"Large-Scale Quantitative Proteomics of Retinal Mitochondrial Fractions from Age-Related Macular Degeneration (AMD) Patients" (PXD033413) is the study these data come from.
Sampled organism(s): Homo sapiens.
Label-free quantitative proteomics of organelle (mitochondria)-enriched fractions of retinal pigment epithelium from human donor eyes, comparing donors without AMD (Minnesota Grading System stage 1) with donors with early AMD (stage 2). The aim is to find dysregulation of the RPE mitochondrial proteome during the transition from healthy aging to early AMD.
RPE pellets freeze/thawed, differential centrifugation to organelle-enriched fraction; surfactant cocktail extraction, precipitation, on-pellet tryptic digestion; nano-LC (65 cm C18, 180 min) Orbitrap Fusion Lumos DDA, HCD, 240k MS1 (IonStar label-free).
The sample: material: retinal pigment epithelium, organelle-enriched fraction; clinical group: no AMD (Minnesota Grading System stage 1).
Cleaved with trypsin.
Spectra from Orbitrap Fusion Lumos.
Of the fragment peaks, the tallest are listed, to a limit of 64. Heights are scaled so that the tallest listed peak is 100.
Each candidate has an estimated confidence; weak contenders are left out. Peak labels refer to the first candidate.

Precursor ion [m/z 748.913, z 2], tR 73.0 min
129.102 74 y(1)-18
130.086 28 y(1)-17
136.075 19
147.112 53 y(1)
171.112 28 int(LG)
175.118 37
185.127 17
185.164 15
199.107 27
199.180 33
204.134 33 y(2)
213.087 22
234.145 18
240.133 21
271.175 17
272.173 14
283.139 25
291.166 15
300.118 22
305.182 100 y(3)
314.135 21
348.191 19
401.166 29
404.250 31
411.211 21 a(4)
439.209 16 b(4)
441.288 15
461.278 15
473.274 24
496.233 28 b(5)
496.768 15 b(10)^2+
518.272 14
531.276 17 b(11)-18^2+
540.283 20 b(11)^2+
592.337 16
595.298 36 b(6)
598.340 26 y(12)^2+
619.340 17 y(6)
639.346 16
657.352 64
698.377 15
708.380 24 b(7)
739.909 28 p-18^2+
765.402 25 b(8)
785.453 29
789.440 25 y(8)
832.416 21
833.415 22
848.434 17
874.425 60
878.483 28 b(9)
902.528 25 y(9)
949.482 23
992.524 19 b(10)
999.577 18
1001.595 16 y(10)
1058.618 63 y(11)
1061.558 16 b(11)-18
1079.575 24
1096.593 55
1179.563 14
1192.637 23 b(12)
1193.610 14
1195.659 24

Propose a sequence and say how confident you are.
PGFHGVLGINSITGK (very high)